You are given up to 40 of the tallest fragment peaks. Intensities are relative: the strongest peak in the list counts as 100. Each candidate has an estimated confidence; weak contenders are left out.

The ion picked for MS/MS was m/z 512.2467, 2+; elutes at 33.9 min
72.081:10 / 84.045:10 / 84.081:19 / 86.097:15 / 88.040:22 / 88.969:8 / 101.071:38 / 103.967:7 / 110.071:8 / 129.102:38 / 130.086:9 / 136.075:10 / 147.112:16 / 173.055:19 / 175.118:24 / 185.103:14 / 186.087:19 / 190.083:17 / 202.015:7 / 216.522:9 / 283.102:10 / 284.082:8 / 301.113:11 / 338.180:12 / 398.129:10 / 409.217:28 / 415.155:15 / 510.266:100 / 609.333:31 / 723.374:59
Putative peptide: DGQNVTAYR (prob. 0.99)
Modifications: none; Molecular formula: C42H66N14O16; Calculated monoisotopic mass: 1022.4781 Da; Precursor mass error: +0.7 ppm; Matched intensity: 72%; Bonds covered: 7 of 8; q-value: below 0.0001; Protein's organism: Bacillus atrophaeus; Neutral mass: 1022.479 Da; Order taken from the database: D1-G2
Identified fragments: y1 175.12 | y2 338.18 | y3 409.22 | y4 510.27 | y5 609.33 | y6 723.37 | b2 173.06 | b3 301.11 | b4 415.16 | b3-H2O 283.10 | b3-NH3 284.08 | b4-NH3 398.13 | a1 88.04 | int(GQ) 186.09 | imm(V) 72.08 | imm(Q-NH3) 84.05 | imm(Q) 101.07 | imm(Y) 136.08

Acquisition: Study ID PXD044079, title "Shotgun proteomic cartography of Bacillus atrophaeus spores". The biological material was derived from Bacillus atrophaeus ATCC 9372. Conditions of this sample: strain: ATCC 9372; material: spores; extract: SDS-PAGE single band, trypsin digest. Protease for the digest: trypsin. The peptides were measured on Q Exactive HF.